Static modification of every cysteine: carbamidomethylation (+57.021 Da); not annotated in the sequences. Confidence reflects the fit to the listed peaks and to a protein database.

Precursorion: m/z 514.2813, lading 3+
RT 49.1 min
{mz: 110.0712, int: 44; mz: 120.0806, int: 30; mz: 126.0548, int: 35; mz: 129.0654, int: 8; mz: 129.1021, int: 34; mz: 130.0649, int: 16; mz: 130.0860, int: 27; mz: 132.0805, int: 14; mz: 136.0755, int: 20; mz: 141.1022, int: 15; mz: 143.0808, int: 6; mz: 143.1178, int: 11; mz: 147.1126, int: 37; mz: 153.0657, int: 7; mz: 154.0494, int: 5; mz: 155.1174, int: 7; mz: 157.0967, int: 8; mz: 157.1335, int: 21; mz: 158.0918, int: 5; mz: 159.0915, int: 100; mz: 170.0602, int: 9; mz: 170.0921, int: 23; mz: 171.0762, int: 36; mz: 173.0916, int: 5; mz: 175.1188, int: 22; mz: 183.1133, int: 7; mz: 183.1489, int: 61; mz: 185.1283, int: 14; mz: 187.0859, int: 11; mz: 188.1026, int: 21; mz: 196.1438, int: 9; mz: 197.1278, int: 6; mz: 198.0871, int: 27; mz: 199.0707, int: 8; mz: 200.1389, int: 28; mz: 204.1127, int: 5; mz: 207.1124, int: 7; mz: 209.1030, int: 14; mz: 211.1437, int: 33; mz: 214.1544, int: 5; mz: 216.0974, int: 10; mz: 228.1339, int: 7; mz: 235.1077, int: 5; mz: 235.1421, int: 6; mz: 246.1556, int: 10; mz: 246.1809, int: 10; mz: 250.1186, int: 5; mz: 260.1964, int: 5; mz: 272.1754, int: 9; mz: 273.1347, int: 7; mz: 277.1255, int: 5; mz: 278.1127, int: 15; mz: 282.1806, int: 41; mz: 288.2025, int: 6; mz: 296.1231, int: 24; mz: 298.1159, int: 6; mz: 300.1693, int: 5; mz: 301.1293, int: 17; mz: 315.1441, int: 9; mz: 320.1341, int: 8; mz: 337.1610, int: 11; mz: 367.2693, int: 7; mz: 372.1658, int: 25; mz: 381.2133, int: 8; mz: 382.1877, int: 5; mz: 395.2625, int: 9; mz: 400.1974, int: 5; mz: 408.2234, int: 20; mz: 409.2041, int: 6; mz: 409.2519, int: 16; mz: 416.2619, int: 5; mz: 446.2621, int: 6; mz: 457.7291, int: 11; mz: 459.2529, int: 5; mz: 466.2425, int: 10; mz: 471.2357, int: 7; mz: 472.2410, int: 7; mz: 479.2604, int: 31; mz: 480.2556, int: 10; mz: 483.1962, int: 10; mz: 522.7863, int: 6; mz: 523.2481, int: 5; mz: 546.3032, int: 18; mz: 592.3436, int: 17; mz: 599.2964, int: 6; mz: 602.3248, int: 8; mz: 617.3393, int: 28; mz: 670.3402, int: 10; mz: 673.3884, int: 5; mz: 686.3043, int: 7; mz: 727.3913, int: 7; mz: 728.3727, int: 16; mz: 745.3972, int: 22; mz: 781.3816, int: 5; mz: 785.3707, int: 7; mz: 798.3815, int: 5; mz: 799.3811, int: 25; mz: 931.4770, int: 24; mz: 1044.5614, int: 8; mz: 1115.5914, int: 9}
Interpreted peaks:
147.1126 y1
246.1809 y2
546.3032 y4
617.3393 y5
745.3972 y6
931.4770 y7
466.2425 y7(2+)
1044.5614 y8
522.7863 y8(2+)
1115.5914 y9
216.0974 b2
129.1021 y1-H2O
130.0860 y1-NH3
728.3727 y6-NH3
457.7291 y7-NH3(2+)
198.0871 b2-H2O
199.0707 b2-NH3
296.1231 b3-NH3
408.2234 b4-H2O
409.2041 b4-NH3
479.2604 b5-H2O
592.3436 b6-H2O
188.1026 a2
282.1806 int PLA
337.1610 int QAH
372.1658 int AHY
395.2625 int PLAL
400.1974 int HYV
471.2357 int AHYV
110.0712 immonium H
136.0755 immonium Y
159.0915 immonium W
Peptide matches:
1. QSPLALWQAHYVK, probability 0.99
Modified residues: none; Chemical formula: C73H109N19O18; Backbone bonds with an ion: 9 of 12; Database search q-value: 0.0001; Protein match: Porphobilinogen deaminase (hemC, Q8XAP3); Residues: 12-24; Organism: Escherichia coli; Neutral mass: 1539.822 Da

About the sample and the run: Sample from Escherichia coli. Enzymatic digestion was performed using trypsin. MS2 spectra: HCD, acquired on Q Exactive.